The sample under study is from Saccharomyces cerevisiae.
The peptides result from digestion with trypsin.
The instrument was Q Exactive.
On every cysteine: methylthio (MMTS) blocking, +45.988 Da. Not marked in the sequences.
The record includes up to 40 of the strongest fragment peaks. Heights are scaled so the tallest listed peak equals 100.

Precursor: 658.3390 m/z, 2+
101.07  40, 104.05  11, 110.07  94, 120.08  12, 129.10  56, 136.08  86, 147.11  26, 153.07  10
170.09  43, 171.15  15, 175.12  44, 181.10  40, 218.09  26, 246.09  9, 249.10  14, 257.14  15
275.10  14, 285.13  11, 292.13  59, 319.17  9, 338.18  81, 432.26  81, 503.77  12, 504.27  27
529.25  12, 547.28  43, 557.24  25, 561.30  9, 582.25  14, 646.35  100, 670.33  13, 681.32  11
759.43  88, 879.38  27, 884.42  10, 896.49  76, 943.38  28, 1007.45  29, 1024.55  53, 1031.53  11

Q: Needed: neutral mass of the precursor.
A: Evaluating 2 × (m/z − 1.00728) gives 1314.663 Da.

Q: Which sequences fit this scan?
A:
* YQQHIVDLSGR: 0.99

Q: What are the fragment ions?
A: 101.07 imm(Q) | 110.07 imm(H) | 136.08 imm(Y) | 175.12 y1 | 275.10 b2-17 | 292.13 b2 | 319.17 y3 | 432.26 y4 | 503.77 y9-18^2 | 504.27 y9-17^2 | 529.25 a4 | 547.28 y5 | 557.24 b4 | 646.35 y6 | 670.33 b5 | 759.43 y7 | 884.42 b7 | 896.49 y8 | 1024.55 y9

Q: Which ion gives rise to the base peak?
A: That's y6 at m/z 646.35, in other words the last 6 residues (VDLSGR), charge 1+.

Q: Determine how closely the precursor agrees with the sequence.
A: That is an error of -3.5 ppm, since the calculated m/z is 658.3413.

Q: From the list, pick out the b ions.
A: b2, b4, b5 and b7.